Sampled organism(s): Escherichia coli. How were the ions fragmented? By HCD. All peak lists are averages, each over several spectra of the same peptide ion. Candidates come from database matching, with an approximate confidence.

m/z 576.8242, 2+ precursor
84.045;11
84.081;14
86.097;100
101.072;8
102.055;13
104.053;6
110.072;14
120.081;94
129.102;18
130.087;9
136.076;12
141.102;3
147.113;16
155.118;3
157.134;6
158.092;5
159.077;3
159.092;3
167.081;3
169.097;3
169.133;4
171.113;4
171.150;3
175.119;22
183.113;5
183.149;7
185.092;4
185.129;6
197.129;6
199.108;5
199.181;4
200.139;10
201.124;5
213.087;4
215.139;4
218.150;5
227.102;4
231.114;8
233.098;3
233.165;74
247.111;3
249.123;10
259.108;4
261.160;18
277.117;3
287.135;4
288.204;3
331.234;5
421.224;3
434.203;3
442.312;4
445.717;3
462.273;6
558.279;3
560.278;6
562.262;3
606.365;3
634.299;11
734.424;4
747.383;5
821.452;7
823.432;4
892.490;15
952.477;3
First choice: FIASGAFQIAK - very strong, 99%
Molecular formula: C55H85N13O14
Theoretical neutral mass: 1151.6339 Da
Protein match: ATP-dependent protease ATPase subunit HslU (hslU, P0A6H5)
Residues: 304-314
Order taken from the database: F1-I2, G5-A6, F7-Q8
What each peak is:
84.045;11 [immonium Q-NH3]
84.081;14 [immonium K-NH3]
86.097;100 [immonium L/I]
101.072;8 [immonium Q]
102.055;13 [n/a]
104.053;6 [n/a]
110.072;14 [n/a]
120.081;94 [immonium F]
129.102;18 [y1-H2O]
130.087;9 [y1-NH3]
136.076;12 [n/a]
141.102;3 [n/a]
147.113;16 [y1]
155.118;3 [n/a]
157.134;6 [internal IA-CO]
158.092;5 [n/a]
159.077;3 [internal AS]
159.092;3 [n/a]
167.081;3 [n/a]
169.097;3 [n/a]
169.133;4 [n/a]
171.113;4 [n/a]
171.150;3 [n/a]
175.119;22 [n/a]
183.113;5 [n/a]
183.149;7 [n/a]
185.092;4 [n/a]
185.129;6 [internal IA]
197.129;6 [n/a]
199.108;5 [n/a]
199.181;4 [n/a]
200.139;10 [y2-H2O]
201.124;5 [y2-NH3]
213.087;4 [n/a]
215.139;4 [n/a]
218.150;5 [y2]
227.102;4 [n/a]
231.114;8 [n/a]
233.098;3 [n/a]
233.165;74 [a2]
247.111;3 [n/a]
249.123;10 [n/a]
259.108;4 [n/a]
261.160;18 [b2]
277.117;3 [n/a]
287.135;4 [internal ASGA]
288.204;3 [n/a]
331.234;5 [y3]
421.224;3 [n/a]
434.203;3 [n/a]
442.312;4 [n/a]
445.717;3 [n/a]
462.273;6 [n/a]
558.279;3 [n/a]
560.278;6 [n/a]
562.262;3 [n/a]
606.365;3 [y5]
634.299;11 [n/a]
734.424;4 [y7]
747.383;5 [n/a]
821.452;7 [y8]
823.432;4 [n/a]
892.490;15 [y9]
952.477;3 [n/a]